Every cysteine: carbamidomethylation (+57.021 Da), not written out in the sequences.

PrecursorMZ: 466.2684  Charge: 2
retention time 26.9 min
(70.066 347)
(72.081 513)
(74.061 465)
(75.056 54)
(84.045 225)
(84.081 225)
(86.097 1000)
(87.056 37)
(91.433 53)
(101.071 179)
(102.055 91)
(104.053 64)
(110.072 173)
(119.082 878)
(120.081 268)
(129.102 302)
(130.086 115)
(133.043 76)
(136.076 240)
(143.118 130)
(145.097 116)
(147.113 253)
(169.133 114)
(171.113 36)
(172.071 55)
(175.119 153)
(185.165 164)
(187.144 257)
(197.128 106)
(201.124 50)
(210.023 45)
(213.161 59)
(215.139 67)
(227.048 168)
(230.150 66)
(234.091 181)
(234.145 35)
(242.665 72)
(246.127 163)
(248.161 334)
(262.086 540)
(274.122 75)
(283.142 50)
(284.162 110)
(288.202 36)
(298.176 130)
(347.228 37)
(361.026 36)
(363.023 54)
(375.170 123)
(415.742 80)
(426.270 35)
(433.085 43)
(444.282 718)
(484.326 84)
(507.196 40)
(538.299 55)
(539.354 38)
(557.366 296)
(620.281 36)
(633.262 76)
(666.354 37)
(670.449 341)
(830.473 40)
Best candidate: TCILPVTK (near certain)
Modified residues: only the fixed ones; Molecular formula: C41H74N10O12S; Mass error: +1.5 ppm; Cleavages seen: 7 of 7; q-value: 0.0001; Protein's organism: Mus musculus; Observed mass: 930.522 Da
Interpreted peaks:
147.113,y1
248.161,y2
347.228,y3
444.282,y4
557.366,y5
670.449,y6
830.473,y7
415.742,y7(2+)
262.086,b2
375.170,b3
129.102,y1-H2O
130.086,y1-NH3
230.150,y2-H2O
426.270,y4-H2O
539.354,y5-H2O
74.061,a1
234.091,a2
169.133,internal PV-CO
197.128,internal PV
201.124,internal VT
246.127,internal CI-CO
274.122,internal CI
298.176,internal PVT
70.066,P immonium
72.081,V immonium
84.081,K-NH3 immonium
86.097,L/I immonium
133.043,C(cam) immonium

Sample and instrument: In terms of species, the sample is from Mus musculus. Proximity labelling study identifying proteins near mitofusin 2: biotinylated proteins from mouse B16F10 melanoma cells stably expressing TurboID-MFN2 were enriched on streptavidin beads and analysed by proteomics. Sample details: strain: B16F10; material: cells; genotype: stable expression of TurboID-MFN2; extract: streptavidin pull-down of biotinylated proteins. Proteins were digested with trypsin. Data were collected with HCD fragmentation on Q Exactive.